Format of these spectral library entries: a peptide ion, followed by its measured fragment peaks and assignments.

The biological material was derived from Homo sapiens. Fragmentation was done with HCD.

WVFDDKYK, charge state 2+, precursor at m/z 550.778
120.082 9 imm. F
127.088 2
129.104 20 y1-H2O
130.067 14
130.088 4 y1-NH3
132.082 13
136.078 2 imm. Y
144.083 2
147.115 5 y1
158.062 11
159.094 40 imm. W
170.062 12
184.114 3
186.130 14
187.089 9
196.114 3
213.141 11
219.152 2 int. VF-CO
226.121 5
229.136 10
241.136 41
244.132 10 int. DK
247.146 3 int. VF
257.132 3
258.163 89 a2
263.105 3 int. FD
269.132 8
286.158 18 b2
292.168 3 y2-H2O
310.180 11 y2
323.138 2
341.150 2
359.160 3 int. DDK
378.134 5 int. FDD
389.188 2
407.196 2 int. DKY
408.203 2 y6(2+)
414.203 2
420.264 2 y3-H2O
438.275 11 y3
470.210 3
477.206 1 int. VFDD
478.736 5
488.220 2
506.230 9 int. FDDK
519.299 2
522.225 2 int. DDKY
528.269 6
542.267 16 prec-NH3(2+)
553.305 14 y4
605.299 2
641.303 3
651.286 6
668.331 13 y5
669.294 17
680.333 1
687.302 2
750.358 2
768.367 4
797.388 5 y6-H2O
809.391 2
815.402 100 y6
827.404 7
914.471 26 y7
926.469 6
937.428 2
952.449 4
Confidence in the match: 0.99

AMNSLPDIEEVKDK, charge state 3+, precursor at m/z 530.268
110.071 2
120.081 2
127.078 3
127.087 89
129.065 2
129.102 14 y1-H2O
130.086 3 y1-NH3
136.075 4
139.755 1
147.112 9 y1
157.060 3
173.128 13
174.087 9
175.076 4
175.090 66 a2
175.119 3
181.060 2
184.071 3
185.055 3
185.092 3
187.144 52
199.072 3
201.123 8
202.082 27
207.113 3
213.086 17
215.139 29
216.098 11
219.149 3
226.082 4
229.117 2
244.092 11
244.130 2 y2-H2O
244.201 2
246.090 3
260.199 2
260.260 2
262.139 9 y2
269.160 4
270.143 4
276.164 3
279.144 4
297.125 3
297.154 19 int. NSL-H2O
298.137 4
315.166 24 int. NSL
317.130 2 b3
326.172 5 int. LPD
347.227 3
373.136 4
379.199 2
390.238 3 y3
455.213 4 int. PDIE
461.268 11
472.232 3
478.265 3
489.305 9 y4
505.239 9
513.260 3
528.274 5 y9-NH3(2+)
536.779 97 y9(2+)
574.354 13
584.250 3
585.262 4
593.320 17 y10(2+)
607.316 3
618.330 26
655.339 3
672.861 3
676.856 3
683.314 4
685.346 11 y12-NH3(2+)
687.437 21
693.859 8 y12(2+)
729.384 4 y6-H2O
733.346 35
747.387 16 y6
757.394 13
798.468 3
811.411 3
816.479 26
846.429 62
860.474 18 y7
913.507 3
926.445 9
944.464 4
945.517 3
955.502 10
975.509 19 y8
976.492 3
1072.552 100 y9
1196.756 3
1314.045 3
Confidence in the match: 0.99